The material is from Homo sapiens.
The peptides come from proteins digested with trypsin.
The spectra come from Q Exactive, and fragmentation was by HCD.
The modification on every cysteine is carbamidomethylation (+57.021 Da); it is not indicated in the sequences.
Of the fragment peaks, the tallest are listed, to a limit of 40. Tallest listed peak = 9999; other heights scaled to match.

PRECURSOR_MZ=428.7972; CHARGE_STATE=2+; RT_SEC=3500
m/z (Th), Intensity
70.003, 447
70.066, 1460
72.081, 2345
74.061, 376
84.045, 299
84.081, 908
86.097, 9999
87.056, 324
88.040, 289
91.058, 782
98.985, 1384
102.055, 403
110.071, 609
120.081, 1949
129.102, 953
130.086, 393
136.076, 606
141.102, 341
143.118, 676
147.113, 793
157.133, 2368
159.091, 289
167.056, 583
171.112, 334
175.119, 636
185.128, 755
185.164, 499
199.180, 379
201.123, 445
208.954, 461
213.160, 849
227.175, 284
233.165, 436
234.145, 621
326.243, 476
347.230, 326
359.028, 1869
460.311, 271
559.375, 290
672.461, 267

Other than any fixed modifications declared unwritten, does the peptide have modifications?
No.

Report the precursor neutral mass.
Neutral mass: 855.580 Da; formula: (m/z − 1.00728) × 2.

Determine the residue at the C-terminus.
That is lysine (K).

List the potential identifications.
  AILVLLSK	confident

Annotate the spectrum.
- 147.113: y1
- 234.145: y2
- 347.230: y3
- 460.311: y4
- 559.375: y5
- 672.461: y6
- 185.128: b2
- 129.102: y1-18
- 130.086: y1-17
- 157.133: a2
- 185.164: int. LV-28
- 199.180: int. IL-28
- 201.123: int. LS
- 213.160: int. LV
- 227.175: int. IL
- 326.243: int. ILV
- 72.081: immonium V
- 84.081: immonium K-17
- 86.097: immonium L/I